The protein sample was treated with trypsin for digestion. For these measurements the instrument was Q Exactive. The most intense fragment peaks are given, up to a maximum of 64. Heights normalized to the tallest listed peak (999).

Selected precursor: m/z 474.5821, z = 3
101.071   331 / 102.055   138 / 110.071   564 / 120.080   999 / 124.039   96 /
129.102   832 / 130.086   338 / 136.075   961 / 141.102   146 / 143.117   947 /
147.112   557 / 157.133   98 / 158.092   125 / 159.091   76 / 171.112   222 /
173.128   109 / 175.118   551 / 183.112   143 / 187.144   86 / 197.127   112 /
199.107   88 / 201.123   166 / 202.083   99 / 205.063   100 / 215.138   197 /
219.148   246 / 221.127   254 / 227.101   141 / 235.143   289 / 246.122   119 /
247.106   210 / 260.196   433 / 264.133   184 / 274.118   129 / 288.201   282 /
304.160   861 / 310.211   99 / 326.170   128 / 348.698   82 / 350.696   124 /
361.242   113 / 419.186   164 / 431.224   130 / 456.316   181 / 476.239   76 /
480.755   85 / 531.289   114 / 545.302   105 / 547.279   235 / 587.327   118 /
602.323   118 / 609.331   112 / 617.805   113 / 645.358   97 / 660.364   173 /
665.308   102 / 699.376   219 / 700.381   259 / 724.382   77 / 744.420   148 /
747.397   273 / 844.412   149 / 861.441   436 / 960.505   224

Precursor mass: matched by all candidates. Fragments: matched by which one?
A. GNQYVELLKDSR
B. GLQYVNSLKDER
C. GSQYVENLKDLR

(B)
The counts of b and y ions that match are 1 for A, 11 for B and 2 for C.

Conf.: 99%
Fragment ions:
m/z 136.075: immonium Y
m/z 143.117: a2
m/z 304.160: y2
m/z 175.118: y1
m/z 861.441: y7
m/z 101.071: immonium Q
m/z 747.397: y6
m/z 547.279: y4
m/z 960.505: y8
m/z 171.112: b2
m/z 660.364: y5
m/z 419.186: y3
m/z 844.412: y7-17
m/z 102.055: immonium E
m/z 431.224: y7^2+
m/z 158.092: y1-17
m/z 617.805: y10-17^2+
m/z 480.755: y8^2+